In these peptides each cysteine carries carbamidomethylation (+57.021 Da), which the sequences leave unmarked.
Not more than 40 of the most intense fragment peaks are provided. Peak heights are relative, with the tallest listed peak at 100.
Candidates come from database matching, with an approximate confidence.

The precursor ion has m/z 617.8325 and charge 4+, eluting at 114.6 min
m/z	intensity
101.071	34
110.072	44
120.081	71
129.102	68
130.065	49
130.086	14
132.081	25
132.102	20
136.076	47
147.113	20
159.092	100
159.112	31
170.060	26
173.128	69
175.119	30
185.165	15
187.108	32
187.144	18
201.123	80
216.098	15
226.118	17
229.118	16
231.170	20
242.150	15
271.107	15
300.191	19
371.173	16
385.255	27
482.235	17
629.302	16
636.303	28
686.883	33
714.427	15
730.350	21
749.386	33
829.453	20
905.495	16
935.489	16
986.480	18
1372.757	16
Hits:
- WTTSQLLQHPFVTVDSNKPIR picked at isotope +1 0.80
- WTTSQ(deam)LLQHPFVTVDSNKPIR 0.05
A deamidated peptide is hard to tell from a heavier isotope of the unmodified one.
Neutral mass: 2467.301 Da (M+1 peak)
Peaks accounted for (top candidate): 101.07 is imm Q, 110.07 is imm H, 120.08 is imm F, 159.09 is imm W, 175.12 is y1+, 300.19 is internal-VTV, 371.17 is b3-H2O+, 385.26 is y3+, 686.88 is y12++, 714.43 is y6+, 829.45 is y7+, 1372.76 is y12+

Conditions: The sample originates from Homo sapiens. Proteolysis was carried out with trypsin. Fragmentation: HCD.